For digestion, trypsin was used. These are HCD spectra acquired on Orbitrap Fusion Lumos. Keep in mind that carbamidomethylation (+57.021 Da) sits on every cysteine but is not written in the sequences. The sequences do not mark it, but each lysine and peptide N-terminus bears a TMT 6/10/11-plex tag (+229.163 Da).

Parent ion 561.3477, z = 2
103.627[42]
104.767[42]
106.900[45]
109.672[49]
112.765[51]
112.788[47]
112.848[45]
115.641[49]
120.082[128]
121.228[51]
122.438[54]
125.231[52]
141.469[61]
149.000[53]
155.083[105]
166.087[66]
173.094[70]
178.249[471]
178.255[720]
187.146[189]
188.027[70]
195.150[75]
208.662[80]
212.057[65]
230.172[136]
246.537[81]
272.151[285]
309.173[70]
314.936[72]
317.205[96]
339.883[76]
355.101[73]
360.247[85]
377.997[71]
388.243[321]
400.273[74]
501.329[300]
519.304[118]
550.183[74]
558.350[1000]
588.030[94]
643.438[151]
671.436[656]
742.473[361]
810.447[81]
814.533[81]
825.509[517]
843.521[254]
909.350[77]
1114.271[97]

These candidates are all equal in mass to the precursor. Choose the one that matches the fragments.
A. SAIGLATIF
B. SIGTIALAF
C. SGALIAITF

SAIGLATIF, choice A. Compare the matched b and y ions: 8 for A, 2 for B and 5 for C.

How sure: 0.99
What each peak is:
immonium F: 120.08
internal AT-H2O: 155.08
y1+: 166.09
internal AT: 173.09
tag ion: 230.17
b1+: 317.21
a2+: 360.25
b2+: 388.24
b3+: 501.33
b4+: 558.35
a5+: 643.44
b5+: 671.44
b6+: 742.47
b7-H2O+: 825.51
b7+: 843.52